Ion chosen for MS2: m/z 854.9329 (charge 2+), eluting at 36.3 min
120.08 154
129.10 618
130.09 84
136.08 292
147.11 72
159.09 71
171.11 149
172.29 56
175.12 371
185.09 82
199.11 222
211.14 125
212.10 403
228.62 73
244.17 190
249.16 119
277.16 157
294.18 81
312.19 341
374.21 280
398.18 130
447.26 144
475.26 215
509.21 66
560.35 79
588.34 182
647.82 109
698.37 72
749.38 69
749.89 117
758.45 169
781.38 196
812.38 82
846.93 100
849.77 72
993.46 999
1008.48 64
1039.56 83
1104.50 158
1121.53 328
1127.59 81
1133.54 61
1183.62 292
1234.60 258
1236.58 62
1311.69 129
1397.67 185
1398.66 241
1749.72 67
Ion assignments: y(1) +R (175.12), y(7) (781.38), y(9) +PD (993.46), y(10) +Q (1121.53), y(11) +L (1234.60), y(12) +Y (1397.67), b(2) +TP (199.11), b(3) +L (312.19), b(4) +Y (475.26), b(5) +L (588.34), y(10)-NH3 (1104.50), b(3)-H2O (294.18), a(2) (171.11), a(4) (447.26), a(5) (560.35), internal PL (211.14), internal LY-CO (249.16), internal LY (277.16), Imm-Y (136.08), y(12) isotope (1398.66)
Matches:
1) TPLYLQPDAYGSLDR	0.99
Mods: none | Elemental formula: C77H117N19O25 | Monoisotopic mass: 1707.8468 Da | Precursor error: +2.6 ppm | Matched intensity: 55% | Bonds covered: 7 of 14 | From protein: RelA-associated inhibitor (PPP1R13L, Q8WUF5) | Observed mass: 1707.851 Da | Residues the ladder does not order: T1-P2, P7-D8, A9-D14

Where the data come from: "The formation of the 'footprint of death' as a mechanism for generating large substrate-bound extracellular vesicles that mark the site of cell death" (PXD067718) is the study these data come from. The sample was obtained from Homo sapiens. The study describes a substrate-bound membranous 'footprint of death' (FOOD) left by retracting apoptotic cells, which vesicularises into large extracellular vesicles. Label-free proteomics compared proteins in FOOD enriched in situ from A431 cells after apoptosis induction with proteins in apoptotic cells. Each sample was separated by gel electrophoresis into 10 bands analysed separately. Sample details: strain: A431; treatment: BH3-mimetic cocktail (ABT-737 plus S63845); dose: 2.5 µM ABT-737, 0.5 µM S63845. Digestion protease: trypsin. For these measurements the instrument was Orbitrap Eclipse and fragmentation was done by HCD.